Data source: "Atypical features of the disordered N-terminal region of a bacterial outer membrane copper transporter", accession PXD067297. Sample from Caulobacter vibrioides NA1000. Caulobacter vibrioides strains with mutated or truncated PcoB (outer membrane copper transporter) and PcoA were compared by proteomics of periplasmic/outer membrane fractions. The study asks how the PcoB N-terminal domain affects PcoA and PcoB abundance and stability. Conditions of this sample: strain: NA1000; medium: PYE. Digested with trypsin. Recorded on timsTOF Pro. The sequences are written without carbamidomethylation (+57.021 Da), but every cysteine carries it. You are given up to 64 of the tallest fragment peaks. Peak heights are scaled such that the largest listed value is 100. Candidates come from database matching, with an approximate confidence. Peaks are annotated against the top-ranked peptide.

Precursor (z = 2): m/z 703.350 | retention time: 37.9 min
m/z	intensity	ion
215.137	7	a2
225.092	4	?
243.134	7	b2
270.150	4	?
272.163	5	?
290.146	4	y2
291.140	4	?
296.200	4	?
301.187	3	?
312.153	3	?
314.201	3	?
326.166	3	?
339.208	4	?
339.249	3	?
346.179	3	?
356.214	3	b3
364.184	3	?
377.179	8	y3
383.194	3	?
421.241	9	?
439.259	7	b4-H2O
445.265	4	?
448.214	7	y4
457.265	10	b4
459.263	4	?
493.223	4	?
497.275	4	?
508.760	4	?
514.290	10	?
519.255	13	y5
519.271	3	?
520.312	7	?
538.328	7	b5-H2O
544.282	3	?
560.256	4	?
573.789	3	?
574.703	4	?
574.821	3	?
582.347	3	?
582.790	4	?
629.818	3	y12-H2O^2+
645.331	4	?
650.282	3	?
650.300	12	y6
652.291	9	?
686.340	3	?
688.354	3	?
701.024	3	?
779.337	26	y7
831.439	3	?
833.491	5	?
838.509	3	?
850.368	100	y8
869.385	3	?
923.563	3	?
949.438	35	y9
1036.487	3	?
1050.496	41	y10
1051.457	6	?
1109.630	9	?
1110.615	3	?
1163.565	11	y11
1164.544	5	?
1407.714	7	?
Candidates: {"EILTVAEMAASDR": "99%"}
Formula: C58H100N16O22S | Matched intensity: 60% | Cleavages seen: 10 of 12 | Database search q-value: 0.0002 | Source protein: Bifunctional NAD(P)H-hydrate repair enzyme (nnrE, A0A0H3C9N6) | Position in protein: 4-16 | Neutral mass: 1404.685 Da | Residues the ladder does not order: E1-I2, D12-R13